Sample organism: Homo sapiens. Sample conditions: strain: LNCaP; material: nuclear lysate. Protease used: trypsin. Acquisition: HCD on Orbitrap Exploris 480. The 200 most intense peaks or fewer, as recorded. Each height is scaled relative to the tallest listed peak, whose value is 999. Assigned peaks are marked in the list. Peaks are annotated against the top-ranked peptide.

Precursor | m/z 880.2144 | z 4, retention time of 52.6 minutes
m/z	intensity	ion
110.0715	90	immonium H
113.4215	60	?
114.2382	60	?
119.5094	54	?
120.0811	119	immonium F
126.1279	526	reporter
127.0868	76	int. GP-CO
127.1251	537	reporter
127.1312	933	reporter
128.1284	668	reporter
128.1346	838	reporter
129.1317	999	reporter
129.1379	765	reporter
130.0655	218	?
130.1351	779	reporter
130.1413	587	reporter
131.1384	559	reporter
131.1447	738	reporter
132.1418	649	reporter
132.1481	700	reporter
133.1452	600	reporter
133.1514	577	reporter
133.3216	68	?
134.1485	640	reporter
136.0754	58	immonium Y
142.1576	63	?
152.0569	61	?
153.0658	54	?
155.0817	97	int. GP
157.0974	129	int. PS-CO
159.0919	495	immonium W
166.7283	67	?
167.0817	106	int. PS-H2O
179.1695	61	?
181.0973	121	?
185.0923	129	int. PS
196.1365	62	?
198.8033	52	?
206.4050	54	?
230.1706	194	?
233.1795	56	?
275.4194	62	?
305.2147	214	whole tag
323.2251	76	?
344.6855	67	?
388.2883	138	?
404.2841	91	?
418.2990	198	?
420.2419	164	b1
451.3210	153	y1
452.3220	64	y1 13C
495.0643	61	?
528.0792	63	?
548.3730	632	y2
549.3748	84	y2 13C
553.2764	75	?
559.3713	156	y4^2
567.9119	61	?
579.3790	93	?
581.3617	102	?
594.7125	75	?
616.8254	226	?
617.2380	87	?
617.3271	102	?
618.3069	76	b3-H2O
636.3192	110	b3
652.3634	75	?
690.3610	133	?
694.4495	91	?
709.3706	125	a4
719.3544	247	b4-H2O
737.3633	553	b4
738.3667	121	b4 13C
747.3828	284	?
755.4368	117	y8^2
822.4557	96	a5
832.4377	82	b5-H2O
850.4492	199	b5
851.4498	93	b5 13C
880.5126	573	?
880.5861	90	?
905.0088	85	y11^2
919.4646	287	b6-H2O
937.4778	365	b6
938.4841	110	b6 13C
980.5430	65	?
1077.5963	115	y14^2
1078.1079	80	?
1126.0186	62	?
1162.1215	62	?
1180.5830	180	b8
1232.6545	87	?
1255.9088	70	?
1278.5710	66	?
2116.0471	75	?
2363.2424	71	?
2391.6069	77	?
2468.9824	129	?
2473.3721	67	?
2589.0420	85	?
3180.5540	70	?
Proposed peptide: (+304.21)-DESTISWGPSPTFGELGYGDHK(+304.21)PK(+304.21)
Certainty: confident, 99%
PTMs: a TMTpro tag on the N-terminus, a TMTpro tag on K22 and a TMTpro tag on K24 | Molecular formula: C141[13C]21H244N32[15N]6O48 | Calculated monoisotopic mass: 3516.8347 Da | Mass error: -1.8 ppm | Explained intensity: 76% | Backbone bonds with an ion: 12 of 23 | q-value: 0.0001 | Protein: Protein RCC2 (RCC2, Q9P258) | Protein positions: 447-470 | Species: Homo sapiens | Specificity: one end was not made by the enzyme